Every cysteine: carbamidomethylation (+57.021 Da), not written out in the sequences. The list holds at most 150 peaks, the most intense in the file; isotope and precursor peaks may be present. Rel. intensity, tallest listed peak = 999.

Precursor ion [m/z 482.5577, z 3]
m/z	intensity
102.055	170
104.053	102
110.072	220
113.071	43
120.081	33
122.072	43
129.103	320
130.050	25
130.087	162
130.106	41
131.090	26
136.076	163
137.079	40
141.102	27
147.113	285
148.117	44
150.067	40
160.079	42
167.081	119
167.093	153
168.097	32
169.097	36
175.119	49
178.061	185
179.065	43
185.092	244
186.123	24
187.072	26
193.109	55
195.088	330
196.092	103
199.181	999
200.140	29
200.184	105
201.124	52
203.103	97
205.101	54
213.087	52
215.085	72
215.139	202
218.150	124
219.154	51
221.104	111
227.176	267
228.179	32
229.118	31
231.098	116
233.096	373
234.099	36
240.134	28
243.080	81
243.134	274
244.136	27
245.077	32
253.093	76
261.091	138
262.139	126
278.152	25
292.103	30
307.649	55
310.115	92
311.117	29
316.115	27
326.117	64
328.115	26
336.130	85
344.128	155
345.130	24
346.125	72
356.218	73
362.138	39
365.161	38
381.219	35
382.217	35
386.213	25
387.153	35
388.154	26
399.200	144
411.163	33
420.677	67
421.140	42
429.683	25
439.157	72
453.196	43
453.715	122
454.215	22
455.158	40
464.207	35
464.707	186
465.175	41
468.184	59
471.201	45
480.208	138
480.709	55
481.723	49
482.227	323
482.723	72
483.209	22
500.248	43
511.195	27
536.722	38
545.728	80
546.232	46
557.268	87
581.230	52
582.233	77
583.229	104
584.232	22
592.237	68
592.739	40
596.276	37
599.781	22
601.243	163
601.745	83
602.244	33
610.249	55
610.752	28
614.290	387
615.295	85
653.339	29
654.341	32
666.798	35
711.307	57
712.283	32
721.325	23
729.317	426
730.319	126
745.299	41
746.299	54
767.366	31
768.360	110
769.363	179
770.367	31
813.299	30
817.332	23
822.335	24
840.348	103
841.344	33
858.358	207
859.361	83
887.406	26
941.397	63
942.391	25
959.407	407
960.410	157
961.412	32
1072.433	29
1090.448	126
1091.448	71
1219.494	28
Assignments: 147.113 y1+, 262.139 y2+, 399.200 y3+, 500.248 y4+, 557.268 y5+, 614.290 y6+, 307.649 y6++, 729.317 y7+, 365.161 y7++, 858.358 y8+, 429.683 y8++, 959.407 y9+, 480.208 y9++, 1090.448 y10+, 545.728 y10++, 1219.494 y11+, 610.249 y11++, 227.176 b2+, 356.218 b3+, 129.103 y1-H2O+, 130.087 y1-NH3+, 596.276 y6-H2O+, 711.307 y7-H2O+, 712.283 y7-NH3+, 840.348 y8-H2O+, 420.677 y8-H2O++, 941.397 y9-H2O+, 471.201 y9-H2O++, 1072.433 y10-H2O+, 536.722 y10-H2O++, 601.243 y11-H2O++, 199.181 a2+, 203.103 internal TE-CO, 205.101 internal MT-CO, 213.087 internal TE-H2O, 215.085 internal MT-H2O, 215.139 internal IE-CO, 231.098 internal TE, 233.096 internal MT, 243.080 internal EM-H2O, 243.134 internal IE, 245.077 internal EN[+0.9840], 253.093 internal HD, 261.091 internal EM, 328.115 internal TEN[+0.9840]-H2O, 344.128 internal EMT-H2O, 346.125 internal TEN[+0.9840], 362.138 internal EMT, 411.163 internal GTHD, 102.055 E immonium, 104.053 M immonium, 110.072 H immonium, 130.106 y1-H2O+ iso1, 131.090 y1-NH3+ iso1, 148.117 y1+ iso1, 200.184 a2+ iso1, 228.179 b2+ iso1, 234.099 internal MT iso1, 244.136 internal IE iso1, 345.130 internal EMT-H2O iso1, 480.709 y9++ iso1, 546.232 y10++ iso1, 601.745 y11-H2O++ iso1, 602.244 y11-H2O++ iso2, 610.752 y11++ iso1, 615.295 y6+ iso1, 730.319 y7+ iso1, 841.344 y8-H2O+ iso1, 859.361 y8+ iso1, 942.391 y9-H2O+ iso1, 960.410 y9+ iso1, 961.412 y9+ iso2, 1091.448 y10+ iso1
Candidate: IIEMTEN[+0.9840]GGTHDK, 99%
Modified residues: deamidation on N7 | Theoretical neutral mass: 1444.6504 Da | Bonds covered: 11 of 12 | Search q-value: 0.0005 | Protein match: 3-hydroxydecanoyl-[acyl-carrier-protein] dehydratase (fabA, Q7MB46) | Species: Photorhabdus laumondii | Precursor neutral mass: 1444.651 Da

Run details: The sample was obtained from Photorhabdus laumondii. Proteolytic enzyme: trypsin. For these measurements the instrument was Q Exactive.